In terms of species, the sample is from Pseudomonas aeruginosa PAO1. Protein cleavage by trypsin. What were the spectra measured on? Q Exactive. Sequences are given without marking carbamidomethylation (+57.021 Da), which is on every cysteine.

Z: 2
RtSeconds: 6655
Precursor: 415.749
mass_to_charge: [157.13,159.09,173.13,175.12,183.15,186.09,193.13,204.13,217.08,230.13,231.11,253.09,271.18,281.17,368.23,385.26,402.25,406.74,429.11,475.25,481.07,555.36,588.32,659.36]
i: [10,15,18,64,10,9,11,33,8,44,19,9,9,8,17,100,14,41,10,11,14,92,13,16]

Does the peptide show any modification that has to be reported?
No.

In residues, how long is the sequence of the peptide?
Its length is 7 residues.

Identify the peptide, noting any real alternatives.
QFGLPIR
Confidence: 85%

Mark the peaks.
y3 (385.26), y5 (555.36), y1 (175.12), precursor-H2O 2+ (406.74), y3-NH3 (368.23), y2-NH3 (271.18)

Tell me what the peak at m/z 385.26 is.
That's y3 at m/z 385.26, in other words the last 3 residues (PIR), charge 1+.

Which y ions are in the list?
y1, y3 and y5.